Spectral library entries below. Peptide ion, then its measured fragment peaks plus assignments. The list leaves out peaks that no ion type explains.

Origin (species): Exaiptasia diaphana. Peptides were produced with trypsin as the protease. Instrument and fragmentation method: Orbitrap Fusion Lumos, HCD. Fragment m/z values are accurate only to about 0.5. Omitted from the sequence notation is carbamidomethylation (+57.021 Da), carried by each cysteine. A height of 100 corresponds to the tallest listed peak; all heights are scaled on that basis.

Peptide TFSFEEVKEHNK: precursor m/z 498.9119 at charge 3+
120.17,73 <imm F>
129.14,71 <y1-H2O>
147.10,34 <y1>
221.19,100 <a2>
244.22,22 <y2-NH3>
249.15,28 <b2>
261.27,19 <y2>
398.24,15 <y3>
493.31,15 <parent-H2O 3+>
580.49,17 <y9 2+>
623.72,48 <y10 2+>
655.44,23 <y5>
754.42,29 <y6>
883.49,20 <y7>
1012.55,19 <y8>
Confidence in the match: 99%

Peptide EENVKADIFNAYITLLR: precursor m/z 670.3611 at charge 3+
120.13,61 <imm F>
136.10,36 <imm Y>
175.17,21 <y1>
259.12,12 <b2>
288.23,14 <y2>
373.26,10 <b3>
401.29,17 <y3>
454.25,16 <b4-H2O>
472.24,12 <b4>
502.42,80 <y4>
503.40,17 <y4 iso1>
615.49,100 <y5>
664.70,10 <parent-H2O 3+>
768.37,16 <b7-H2O>
778.57,77 <y6>
779.56,39 <y6 iso1>
786.43,21 <b7>
849.57,51 <y7>
850.64,19 <y7 iso1>
881.45,23 <b8-H2O>
882.47,11 <b8-H2O iso1>
899.50,24 <b8>
900.50,11 <b8 iso1>
963.55,42 <y8>
964.50,21 <y8 iso1>
1028.52,9 <b9-H2O>
1046.58,16 <b9>
Confidence in the match: 99%

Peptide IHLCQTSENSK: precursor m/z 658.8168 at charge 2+
129.15,52 <y1-H2O>
147.13,28 <y1>
223.22,29 <a2>
234.17,47 <y2>
251.21,100 <b2>
348.28,15 <y3>
364.33,37 <b3>
564.39,12 <y5>
602.32,58 <y10 2+>
665.38,16 <y6>
776.43,10 <y7-NH3>
793.43,13 <y7>
953.49,50 <y8>
954.49,23 <y8 iso1>
969.56,17 <b8>
1049.49,10 <y9-NH3>
1066.57,80 <y9>
1067.60,50 <y9 iso1>
Confidence in the match: 99%